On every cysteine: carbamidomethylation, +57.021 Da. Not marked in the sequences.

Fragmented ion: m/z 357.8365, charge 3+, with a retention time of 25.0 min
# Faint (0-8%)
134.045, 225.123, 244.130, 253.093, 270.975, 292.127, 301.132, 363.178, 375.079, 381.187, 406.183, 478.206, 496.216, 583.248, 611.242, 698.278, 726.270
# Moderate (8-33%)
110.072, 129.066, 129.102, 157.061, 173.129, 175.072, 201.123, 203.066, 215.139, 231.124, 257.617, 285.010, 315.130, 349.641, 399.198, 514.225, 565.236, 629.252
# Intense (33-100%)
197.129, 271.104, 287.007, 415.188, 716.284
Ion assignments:
immonium H: 110.072
y1: 134.045
LS-CO internal: 173.129
SD-CO internal: 175.072
LS internal: 201.123
SD internal: 203.066
a2: 215.139
b2-H2O: 225.123
DK internal: 244.130
y2-H2O: 253.093
y4 2+: 257.617
y2: 271.104
y5 2+: 315.130
y6-H2O 2+: 349.641
y3-H2O: 381.187
y3: 399.198
y7-H2O 2+: 406.183
y7 2+: 415.188
y4-H2O: 496.216
y4: 514.225
y5-H2O: 611.242
y5: 629.252
y6-H2O: 698.278
y6: 716.284
Potential peptides: {"EILSDDKHD": 0.99}
Theoretical neutral mass: 1070.4880 Da
Precursor error: -0.3 ppm
Matched intensity: 59%
Residues whose order the peaks leave open: E1-I2

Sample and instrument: The sample was obtained from Homo sapiens. Precursor fragmentation: HCD.